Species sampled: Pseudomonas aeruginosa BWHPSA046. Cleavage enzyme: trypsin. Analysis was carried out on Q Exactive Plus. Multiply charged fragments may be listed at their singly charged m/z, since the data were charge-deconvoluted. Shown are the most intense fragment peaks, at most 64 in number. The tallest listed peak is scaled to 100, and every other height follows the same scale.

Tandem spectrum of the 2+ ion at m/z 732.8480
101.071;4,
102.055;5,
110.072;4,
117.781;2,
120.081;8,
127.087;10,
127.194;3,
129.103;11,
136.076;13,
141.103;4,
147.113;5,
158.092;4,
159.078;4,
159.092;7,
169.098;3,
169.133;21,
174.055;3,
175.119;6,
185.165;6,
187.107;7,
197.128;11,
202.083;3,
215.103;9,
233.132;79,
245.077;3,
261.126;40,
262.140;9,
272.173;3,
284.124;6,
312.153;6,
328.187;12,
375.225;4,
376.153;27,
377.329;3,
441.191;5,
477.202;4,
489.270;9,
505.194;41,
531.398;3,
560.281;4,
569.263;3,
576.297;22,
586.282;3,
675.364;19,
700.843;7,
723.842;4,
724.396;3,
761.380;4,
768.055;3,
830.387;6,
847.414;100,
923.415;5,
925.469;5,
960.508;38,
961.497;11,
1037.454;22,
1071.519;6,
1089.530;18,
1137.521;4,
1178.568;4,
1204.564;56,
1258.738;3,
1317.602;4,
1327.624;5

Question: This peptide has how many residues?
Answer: The peptide has 13 residues.

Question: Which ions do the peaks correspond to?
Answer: y8 (847.41) | a2 (233.13) | y11 (1204.56) | b4 (505.19) | b2 (261.13) | y9 (960.51) | b3 (376.15) | y5 (576.30) | y6 (675.36) | y10 (1089.53) | b2-CH4SO (197.13) | y1-H2O (129.10) | y4 (489.27) | y2 (262.14) | DV internal (215.10) | precursor-CH4SO++ (700.84) | VS internal (187.11) | y10-H2O (1071.52) | y8-NH3 (830.39) | b3-CH4SO (312.15) | y1 (147.11) | immonium E (102.06) | y3 (375.23) | precursor-H2O++ (723.84) | a4 (477.20) | DE internal (245.08) | SN internal (202.08) | VS-H2O internal (169.10)

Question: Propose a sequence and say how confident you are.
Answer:
#1 M(ox)LDEIGDVSNIDK | 99%